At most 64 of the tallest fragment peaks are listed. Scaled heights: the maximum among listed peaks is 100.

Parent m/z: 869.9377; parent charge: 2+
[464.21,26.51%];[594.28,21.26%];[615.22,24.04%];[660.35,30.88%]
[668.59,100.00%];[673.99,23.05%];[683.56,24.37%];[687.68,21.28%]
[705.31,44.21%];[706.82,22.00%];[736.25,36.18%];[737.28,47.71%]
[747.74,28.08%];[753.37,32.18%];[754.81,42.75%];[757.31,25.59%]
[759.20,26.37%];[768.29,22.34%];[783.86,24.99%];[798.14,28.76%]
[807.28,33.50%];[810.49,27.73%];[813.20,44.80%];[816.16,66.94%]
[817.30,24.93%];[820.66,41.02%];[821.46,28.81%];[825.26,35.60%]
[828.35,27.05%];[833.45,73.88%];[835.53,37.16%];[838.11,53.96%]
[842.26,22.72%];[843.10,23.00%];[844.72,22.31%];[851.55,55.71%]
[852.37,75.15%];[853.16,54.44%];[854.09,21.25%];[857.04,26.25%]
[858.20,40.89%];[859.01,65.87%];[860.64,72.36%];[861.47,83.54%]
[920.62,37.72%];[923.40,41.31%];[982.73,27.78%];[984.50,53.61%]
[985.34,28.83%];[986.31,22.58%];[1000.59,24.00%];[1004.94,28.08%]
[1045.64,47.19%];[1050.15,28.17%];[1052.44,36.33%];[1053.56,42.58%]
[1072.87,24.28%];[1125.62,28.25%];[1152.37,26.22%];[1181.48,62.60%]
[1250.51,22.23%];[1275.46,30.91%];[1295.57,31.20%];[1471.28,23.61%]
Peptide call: VGLSSDKEWTGDAFVK
Match confidence: near certain, 99%
Alternatives: n/a
Modified residues: none | Calculated mass: 1737.8574 Da | Matched intensity: 19% | Bonds covered: 7 of 15 | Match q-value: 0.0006 | Species: Ceratopteris richardii | Measured neutral mass: 1737.861 Da | Residues whose order the peaks leave open: G2-S5, D6-K7, T10-D12, F14-K16
What each peak is: y4 464.21; b13 2+ 673.99; y7 737.28; b8 816.16; b8 13C 817.30; y15 2+ 820.66; p-H2O 2+ 860.64; y8 923.40; y9 1052.44; b12 1275.46; y11 1295.57

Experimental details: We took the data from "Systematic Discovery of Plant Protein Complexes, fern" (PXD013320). Sample source (organism): Ceratopteris richardii. Conditions of this sample: run type: fraction series; material: frond extract; extract: native extract, size exclusion chromatography. Proteolysis was carried out with trypsin. Instrument = Orbitrap Fusion. The fragment scans are low resolution (about ±0.5 m/z).